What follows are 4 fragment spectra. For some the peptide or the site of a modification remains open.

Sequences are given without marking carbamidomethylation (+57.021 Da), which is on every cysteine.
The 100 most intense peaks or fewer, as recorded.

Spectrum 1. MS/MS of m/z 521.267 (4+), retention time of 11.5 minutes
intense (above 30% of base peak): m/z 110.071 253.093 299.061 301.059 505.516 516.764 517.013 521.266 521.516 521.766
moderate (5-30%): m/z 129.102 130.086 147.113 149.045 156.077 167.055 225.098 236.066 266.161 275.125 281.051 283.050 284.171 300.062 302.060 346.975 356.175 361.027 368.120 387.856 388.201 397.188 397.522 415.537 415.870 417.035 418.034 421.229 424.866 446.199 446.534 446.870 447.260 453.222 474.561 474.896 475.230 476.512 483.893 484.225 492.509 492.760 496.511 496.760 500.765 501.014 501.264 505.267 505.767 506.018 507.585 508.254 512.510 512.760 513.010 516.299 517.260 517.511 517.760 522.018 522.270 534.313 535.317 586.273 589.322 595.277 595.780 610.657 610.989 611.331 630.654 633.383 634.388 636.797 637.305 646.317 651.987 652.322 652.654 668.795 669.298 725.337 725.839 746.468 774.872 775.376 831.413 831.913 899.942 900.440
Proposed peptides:
1) DHDKSKGHFHM[Oxidation]IVIHHK - firm, 99%
Peak annotations:
521.516	precursor⁴⁺+i
521.266	precursor⁴⁺
110.071	H immonium
521.766	precursor⁴⁺+2i
517.013	precursor-NH3⁴⁺
505.516	precursor-CH4SO⁴⁺+i
253.093	b2
516.764	precursor-H2O⁴⁺
517.260	precursor-NH3⁴⁺+i
505.267	precursor-CH4SO⁴⁺
534.313	y4
284.171	y2
446.199	b11³⁺
633.383	y5
492.760	y16⁴⁺+i
505.767	precursor-CH4SO⁴⁺+2i
595.277	b10²⁺
129.102	y1-H2O
147.113	y1
266.161	y2-H2O
446.534	b11³⁺+i
522.018	precursor⁴⁺+3i
421.229	y3
368.120	b3
668.795	b11²⁺
595.780	b10²⁺+i
492.509	y16⁴⁺
610.989	y15³⁺+i
831.913	b14²⁺+i
610.657	y15³⁺
746.468	y6
483.893	b12³⁺
517.511	precursor-NH3⁴⁺+2i
831.413	b14²⁺
589.322	y9²⁺
397.188	b10³⁺
899.942	b15²⁺
725.337	b12²⁺
130.086	y1-NH3
484.225	b12³⁺+i
774.872	b13²⁺
725.839	b12²⁺+i
669.298	b11²⁺+i
900.440	b15²⁺+i
225.098	a2
506.018	precursor-CH4SO⁴⁺+3i
634.388	y5+i
397.522	b10³⁺+i
535.317	y4+i
586.273	b10-H2O²⁺
446.870	b11³⁺+2i
775.376	b13²⁺+i
275.125	HH internal
356.175	b6²⁺
517.760	precursor-NH3⁴⁺+3i

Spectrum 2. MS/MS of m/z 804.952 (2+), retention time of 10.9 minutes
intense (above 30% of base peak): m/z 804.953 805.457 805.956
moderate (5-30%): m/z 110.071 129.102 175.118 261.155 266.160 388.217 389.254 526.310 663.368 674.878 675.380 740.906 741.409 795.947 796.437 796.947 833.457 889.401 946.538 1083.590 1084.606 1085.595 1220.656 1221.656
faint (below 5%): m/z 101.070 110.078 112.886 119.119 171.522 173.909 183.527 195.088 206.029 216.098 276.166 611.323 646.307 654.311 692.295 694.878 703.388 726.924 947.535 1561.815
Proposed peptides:
1) GHFHRVVIHHKGGK - firm, 99%
Peak annotations:
804.953	precursor²⁺
805.457	a7
1083.590	b9
674.878	b11²⁺
389.254	y4
796.437	precursor-NH3²⁺
795.947	precursor-H2O²⁺
110.071	H immonium
946.538	b8
526.310	y5
675.380	b11²⁺+i
261.155	y3
1220.656	b10
663.368	y6
266.160	HK internal
1221.656	b10+i
129.102	y1-H2O
833.457	b7
947.535	b8+i
694.878	b12-NH3²⁺
195.088	b2
703.388	b12²⁺

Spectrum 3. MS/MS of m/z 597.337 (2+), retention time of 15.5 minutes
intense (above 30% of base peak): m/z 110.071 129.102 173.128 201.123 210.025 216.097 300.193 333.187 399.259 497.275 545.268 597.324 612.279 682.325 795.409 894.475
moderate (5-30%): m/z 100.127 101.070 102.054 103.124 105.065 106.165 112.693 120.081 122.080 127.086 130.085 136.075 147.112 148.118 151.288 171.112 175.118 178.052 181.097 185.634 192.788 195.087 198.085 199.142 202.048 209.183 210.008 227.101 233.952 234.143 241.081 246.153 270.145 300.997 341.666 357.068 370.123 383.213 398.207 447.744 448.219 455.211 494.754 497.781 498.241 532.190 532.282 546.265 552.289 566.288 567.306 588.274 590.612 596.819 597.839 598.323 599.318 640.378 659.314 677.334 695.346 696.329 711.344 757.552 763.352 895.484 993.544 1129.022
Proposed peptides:
1) SIVVIHPDTGR - firm, 99%
Peak annotations:
545.268	y5
201.123	b2
300.193	b3
682.325	y6
173.128	a2
795.409	y7
399.259	b4
894.475	y8
110.071	H immonium
497.275	y9²⁺
333.187	y3
993.544	y9
175.118	y1
341.666	y6²⁺
447.744	y8²⁺
398.207	y7²⁺
895.484	y8+i
497.781	y9²⁺+i
448.219	y4
199.142	VV internal

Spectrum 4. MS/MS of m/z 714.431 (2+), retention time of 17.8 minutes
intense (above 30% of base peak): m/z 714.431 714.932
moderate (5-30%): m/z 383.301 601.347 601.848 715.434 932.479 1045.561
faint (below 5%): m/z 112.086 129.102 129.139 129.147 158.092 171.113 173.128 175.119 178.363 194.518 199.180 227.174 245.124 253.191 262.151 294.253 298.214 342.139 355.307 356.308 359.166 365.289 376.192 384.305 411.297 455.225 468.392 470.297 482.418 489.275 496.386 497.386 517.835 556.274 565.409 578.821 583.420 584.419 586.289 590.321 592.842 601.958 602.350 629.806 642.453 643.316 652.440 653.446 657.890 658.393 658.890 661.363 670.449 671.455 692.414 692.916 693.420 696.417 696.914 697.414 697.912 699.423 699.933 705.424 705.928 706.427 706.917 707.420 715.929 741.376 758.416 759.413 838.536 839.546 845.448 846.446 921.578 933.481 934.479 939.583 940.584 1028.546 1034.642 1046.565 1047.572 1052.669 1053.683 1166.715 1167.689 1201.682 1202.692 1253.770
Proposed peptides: not identified

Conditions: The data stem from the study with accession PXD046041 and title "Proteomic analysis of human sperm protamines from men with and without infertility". The analysed material came from Homo sapiens. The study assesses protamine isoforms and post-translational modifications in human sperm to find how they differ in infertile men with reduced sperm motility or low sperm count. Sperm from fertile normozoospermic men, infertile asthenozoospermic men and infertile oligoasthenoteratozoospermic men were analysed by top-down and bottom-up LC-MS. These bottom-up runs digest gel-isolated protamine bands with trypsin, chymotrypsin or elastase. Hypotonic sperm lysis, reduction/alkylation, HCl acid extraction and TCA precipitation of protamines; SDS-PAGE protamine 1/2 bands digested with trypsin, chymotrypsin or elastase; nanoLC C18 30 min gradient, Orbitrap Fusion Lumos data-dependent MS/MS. Protease used: trypsin. Instrument = Orbitrap Fusion Lumos.